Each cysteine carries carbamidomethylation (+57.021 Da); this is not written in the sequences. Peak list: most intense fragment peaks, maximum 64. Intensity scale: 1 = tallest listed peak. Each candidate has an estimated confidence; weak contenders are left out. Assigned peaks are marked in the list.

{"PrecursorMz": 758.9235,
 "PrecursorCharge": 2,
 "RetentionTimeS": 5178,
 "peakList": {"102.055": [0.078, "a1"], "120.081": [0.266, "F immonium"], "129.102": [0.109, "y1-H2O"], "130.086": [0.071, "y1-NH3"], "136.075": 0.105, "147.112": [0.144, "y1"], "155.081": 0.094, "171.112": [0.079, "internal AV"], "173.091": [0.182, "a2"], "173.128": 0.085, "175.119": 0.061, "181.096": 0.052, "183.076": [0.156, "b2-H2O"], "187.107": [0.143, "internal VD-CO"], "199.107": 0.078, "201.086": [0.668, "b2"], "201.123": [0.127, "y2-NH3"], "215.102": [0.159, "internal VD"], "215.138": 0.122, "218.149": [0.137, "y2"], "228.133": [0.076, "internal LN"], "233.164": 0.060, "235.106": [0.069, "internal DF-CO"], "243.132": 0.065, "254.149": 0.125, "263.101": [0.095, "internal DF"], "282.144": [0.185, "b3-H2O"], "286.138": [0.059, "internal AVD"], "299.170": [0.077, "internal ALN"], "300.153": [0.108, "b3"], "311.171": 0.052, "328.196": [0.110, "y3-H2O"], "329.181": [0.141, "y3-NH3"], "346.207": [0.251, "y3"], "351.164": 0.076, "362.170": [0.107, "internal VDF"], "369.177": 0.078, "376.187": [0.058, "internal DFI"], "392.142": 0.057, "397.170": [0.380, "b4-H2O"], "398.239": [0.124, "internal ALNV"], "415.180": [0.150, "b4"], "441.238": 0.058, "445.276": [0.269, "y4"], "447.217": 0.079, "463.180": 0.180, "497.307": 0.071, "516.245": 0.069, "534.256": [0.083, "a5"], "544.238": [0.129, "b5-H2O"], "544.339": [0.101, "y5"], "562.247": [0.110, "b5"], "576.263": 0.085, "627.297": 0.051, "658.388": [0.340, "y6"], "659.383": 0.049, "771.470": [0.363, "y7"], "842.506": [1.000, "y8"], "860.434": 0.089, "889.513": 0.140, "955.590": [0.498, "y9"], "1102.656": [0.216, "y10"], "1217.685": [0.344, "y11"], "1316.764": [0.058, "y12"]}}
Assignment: EAVDFIALNVVQAK, 99%
Modified residues: none | Calculated monoisotopic mass: 1515.8297 Da | Explained intensity: 80% | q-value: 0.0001 | From protein: Complex 1 LYR protein domain-containing protein (AXG93_3911s1440, A0A176W4J8) | Location: 65-78 | Stretches of unproven order: E1-A2

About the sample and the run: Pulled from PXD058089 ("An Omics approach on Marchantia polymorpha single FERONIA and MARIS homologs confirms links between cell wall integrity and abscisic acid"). The material is from Marchantia polymorpha. The sample: run type: fraction series; material: thallus with rhizoids; pooled conditions: Tak-1, Tak-2, Mpfer-1, Mpmri-1; extract: strong cation exchange fractionation; fraction: SCX fraction 5. Digestion protease: trypsin. The instrument was Q Exactive Plus, and the fragmentation method was HCD.